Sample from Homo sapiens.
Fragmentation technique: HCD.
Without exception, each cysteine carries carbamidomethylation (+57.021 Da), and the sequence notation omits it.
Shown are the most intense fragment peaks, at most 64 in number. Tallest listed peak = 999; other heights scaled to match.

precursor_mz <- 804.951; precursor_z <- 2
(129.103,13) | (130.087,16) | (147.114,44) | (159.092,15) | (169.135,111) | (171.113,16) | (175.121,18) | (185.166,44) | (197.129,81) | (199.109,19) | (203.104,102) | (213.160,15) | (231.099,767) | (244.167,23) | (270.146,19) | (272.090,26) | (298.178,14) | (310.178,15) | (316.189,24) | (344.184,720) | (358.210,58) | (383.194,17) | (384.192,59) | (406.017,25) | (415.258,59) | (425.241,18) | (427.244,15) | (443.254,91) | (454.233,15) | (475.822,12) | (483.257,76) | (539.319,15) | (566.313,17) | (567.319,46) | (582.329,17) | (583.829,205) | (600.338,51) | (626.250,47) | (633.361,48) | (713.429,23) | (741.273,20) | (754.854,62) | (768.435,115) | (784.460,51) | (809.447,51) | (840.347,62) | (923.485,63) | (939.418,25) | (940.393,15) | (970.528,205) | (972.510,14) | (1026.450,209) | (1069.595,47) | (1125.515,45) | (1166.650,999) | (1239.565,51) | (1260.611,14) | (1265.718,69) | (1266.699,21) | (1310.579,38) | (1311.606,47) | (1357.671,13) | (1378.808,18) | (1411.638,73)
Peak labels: 147.114 = y1+ +K | 244.167 = y2+ +P | 358.210 = y3+ +N | 600.338 = y5+ +LE | 713.429 = y6+ +L | 784.460 = y7+ +A | 970.528 = y9+ +GE | 1069.595 = y10+ +V | 1166.650 = y11+ +P | 583.829 = y11++ | 1265.718 = y12+ +V | 633.361 = y12++ | 1378.808 = y13+ +I | 231.099 = b2+ +TE | 344.184 = b3+ +I | 443.254 = b4+ +V | 129.103 = y1-H2O+ | 130.087 = y1-NH3+ | 582.329 = y5-H2O+ | 425.241 = b4-H2O+ | 203.104 = a2+ | 316.189 = a3+ | 415.258 = a4+ | 169.135 = int. VP-CO | 185.166 = int. IV-CO | 197.129 = int. VP | 213.160 = int. IV | 383.194 = int. PVGE | 454.233 = int. LENP | 567.319 = int. PVGEAL
Sequence: TEIVPVGEALLENPK, 0.99
Chemical formula: C72H121N17O24 | Calculated mass: 1607.8770 Da | Cleavages seen: 11 of 14